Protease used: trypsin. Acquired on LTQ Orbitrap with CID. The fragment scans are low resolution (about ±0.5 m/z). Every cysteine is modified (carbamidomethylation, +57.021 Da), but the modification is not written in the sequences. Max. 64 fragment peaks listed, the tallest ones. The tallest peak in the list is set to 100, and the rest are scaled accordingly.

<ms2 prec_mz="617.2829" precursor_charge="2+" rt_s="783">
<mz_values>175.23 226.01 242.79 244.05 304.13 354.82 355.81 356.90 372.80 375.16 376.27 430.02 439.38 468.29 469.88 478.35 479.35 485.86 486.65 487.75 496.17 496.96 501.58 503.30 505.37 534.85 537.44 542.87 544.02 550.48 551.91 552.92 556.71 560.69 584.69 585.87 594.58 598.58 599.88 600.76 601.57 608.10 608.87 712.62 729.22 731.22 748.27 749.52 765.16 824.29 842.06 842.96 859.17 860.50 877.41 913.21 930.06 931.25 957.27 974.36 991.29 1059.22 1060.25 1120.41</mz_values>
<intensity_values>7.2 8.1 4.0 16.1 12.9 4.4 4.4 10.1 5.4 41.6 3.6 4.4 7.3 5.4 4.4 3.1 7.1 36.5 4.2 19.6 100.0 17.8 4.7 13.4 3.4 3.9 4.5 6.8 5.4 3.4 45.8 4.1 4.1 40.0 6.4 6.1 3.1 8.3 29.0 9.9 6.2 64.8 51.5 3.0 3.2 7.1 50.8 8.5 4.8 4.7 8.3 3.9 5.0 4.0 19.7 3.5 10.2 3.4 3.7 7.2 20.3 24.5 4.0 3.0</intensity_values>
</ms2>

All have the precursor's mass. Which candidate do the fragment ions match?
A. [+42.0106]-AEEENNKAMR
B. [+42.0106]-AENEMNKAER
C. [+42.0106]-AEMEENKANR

Answer: B
b and y ions matched: 10 for A, 19 for B and 10 for C.

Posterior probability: 99%
Ion assignments:
242.79,b2
304.13,y2
356.90,b3
375.16,y3
376.27,y3 M+1
485.86,b4
496.17,y8²⁺
503.30,y4
551.91,y9-H2O²⁺
560.69,y9²⁺
608.10,precursor-H2O²⁺
748.27,y6
842.06,b7-NH3
842.96,b7-NH3 M+1
877.41,y7
913.21,b8-NH3
930.06,b8
931.25,b8 M+1
974.36,y8-NH3
991.29,y8
1059.22,b9
1060.25,b9 M+1
1120.41,y9